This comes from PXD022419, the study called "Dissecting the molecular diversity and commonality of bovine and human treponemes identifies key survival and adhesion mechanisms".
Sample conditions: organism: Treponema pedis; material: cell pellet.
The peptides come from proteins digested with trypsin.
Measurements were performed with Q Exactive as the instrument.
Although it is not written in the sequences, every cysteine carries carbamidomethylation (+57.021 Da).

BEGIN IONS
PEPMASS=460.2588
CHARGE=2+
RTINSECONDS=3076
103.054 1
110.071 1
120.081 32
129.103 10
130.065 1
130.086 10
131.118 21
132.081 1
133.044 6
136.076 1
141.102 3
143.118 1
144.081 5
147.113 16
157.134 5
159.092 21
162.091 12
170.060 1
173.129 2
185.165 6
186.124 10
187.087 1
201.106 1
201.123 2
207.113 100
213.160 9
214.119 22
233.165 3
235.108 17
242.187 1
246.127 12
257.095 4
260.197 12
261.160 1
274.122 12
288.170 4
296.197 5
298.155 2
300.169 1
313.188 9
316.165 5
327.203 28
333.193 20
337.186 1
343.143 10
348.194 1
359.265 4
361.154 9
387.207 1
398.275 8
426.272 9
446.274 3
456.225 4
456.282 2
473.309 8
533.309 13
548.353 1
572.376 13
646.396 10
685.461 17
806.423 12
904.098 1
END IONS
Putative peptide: LCLSLWK
Assignment confidence: confident
Modified residues: only the fixed ones
Elemental formula: C43H70N10O10S
Error: +3.6 ppm
Intensity explained: 31%
Cleavages seen: 6 of 6
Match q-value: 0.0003
Stretches of unproven order: none
Matched peaks:
  147.113 y1 +K
  333.193 y2 +W
  446.274 y3 +L
  533.309 y4 +S
  646.396 y5 +L
  806.423 y6 +C
  274.122 b2 +LC
  387.207 b3 +L
  129.103 y1-H2O
  130.086 y1-NH3
  316.165 y2-NH3
  456.225 b4-H2O
  246.127 a2
  343.143 CLS-H2O internal
  361.154 CLS internal
  133.044 imm(C(cam))
  159.092 imm(W)
Probable co-eluting peptide: SFLVNVLK (2+, m/z 460.29): b2 235.108, y2 260.197, b3 348.194, y3 359.265, y4 473.309, y5 572.376, y6 685.461